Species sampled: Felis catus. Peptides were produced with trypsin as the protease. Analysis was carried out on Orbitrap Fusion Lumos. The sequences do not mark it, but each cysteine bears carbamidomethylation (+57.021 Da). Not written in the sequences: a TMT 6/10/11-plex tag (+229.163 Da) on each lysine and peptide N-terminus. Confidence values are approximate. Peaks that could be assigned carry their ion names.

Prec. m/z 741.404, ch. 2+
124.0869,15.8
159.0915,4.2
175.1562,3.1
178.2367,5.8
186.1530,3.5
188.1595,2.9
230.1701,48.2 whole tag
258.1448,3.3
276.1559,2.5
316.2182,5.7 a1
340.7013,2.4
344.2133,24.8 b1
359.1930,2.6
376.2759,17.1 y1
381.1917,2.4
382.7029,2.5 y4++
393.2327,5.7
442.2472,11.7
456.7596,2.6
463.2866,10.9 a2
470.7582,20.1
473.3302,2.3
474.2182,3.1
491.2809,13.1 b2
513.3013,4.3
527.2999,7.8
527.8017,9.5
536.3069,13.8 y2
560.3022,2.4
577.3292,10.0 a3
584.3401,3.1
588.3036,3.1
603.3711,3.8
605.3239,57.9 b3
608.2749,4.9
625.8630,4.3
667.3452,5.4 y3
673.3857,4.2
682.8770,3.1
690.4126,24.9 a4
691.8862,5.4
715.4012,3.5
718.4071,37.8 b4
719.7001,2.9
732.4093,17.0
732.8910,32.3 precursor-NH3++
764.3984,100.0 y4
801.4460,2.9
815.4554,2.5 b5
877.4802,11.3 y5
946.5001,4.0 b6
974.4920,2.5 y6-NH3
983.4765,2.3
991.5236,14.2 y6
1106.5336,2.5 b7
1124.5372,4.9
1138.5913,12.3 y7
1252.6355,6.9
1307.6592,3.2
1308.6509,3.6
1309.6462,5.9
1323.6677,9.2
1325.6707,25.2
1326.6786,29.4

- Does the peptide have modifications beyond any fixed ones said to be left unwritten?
  No.

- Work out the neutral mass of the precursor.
  Subtract 1.00728 from the m/z and multiply the result by 2: 1480.793 Da.

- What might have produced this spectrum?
  #1 NFNLPMCK (0.99)

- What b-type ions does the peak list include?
  b1, b2, b3, b4, b5, b6 and b7.